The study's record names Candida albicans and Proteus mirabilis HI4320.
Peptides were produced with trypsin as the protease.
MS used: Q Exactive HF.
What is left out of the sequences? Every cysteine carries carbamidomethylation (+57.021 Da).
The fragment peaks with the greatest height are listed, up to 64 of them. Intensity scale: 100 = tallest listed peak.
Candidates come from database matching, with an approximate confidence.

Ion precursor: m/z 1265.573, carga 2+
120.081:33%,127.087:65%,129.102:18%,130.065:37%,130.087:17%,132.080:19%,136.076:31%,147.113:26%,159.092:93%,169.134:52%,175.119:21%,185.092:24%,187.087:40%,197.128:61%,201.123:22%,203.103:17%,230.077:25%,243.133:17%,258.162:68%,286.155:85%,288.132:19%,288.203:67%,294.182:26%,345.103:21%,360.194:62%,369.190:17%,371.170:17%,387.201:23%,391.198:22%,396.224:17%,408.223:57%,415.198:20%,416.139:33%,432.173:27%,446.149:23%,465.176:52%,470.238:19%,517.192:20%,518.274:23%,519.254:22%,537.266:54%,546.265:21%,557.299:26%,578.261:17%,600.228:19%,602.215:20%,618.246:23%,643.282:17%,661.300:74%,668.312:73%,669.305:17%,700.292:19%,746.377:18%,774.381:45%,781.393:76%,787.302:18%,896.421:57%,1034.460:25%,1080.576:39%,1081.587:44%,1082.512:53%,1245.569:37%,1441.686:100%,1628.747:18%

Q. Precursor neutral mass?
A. Subtract 1.00728 from the m/z and multiply the result by 2: 2529.131 Da.

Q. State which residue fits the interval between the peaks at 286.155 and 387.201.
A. Subtraction gives 101.046, which matches the residue mass of threonine (T) (101.048).

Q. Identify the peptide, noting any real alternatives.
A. VWTTNDDAWPVYWDLMENFK
Conf.: near certain

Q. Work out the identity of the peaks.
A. 1441.686 y11+, 159.092 immonium W, 286.155 b2+, 781.393 y6+, 661.300 int. PVYWD, 668.312 y5+, 258.162 a2+, 360.194 int. PVY, 197.128 int. PV, 896.421 y7+, 408.223 y3+, 537.266 y4+, 1082.512 y8+, 169.134 int. PV-CO, 465.176 int. YWD, 774.381 int. PVYWDL, 1245.569 y9+, 416.139 int. NDDA, 120.081 immonium F, 136.076 immonium Y, 432.173 int. TTND, 294.182 y2+, 147.113 y1+, 230.077 int. ND, 185.092 int. TT-H2O, 446.149 int. TNDD, 387.201 b3+, 391.198 y3-NH3+, 519.254 y4-H2O+, 345.103 int. NDD, 415.198 int. WDL, 470.238 b4-H2O+, 700.292 b6-NH3+, 288.132 int. WT, 129.102 y1-H2O+, 578.261 int. YWDL, 130.087 y1-NH3+, 203.103 int. TT, 369.190 b3-H2O+

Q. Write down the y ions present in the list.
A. y1, y2, y3, y4, y5, y6, y7, y8, y9 and y11.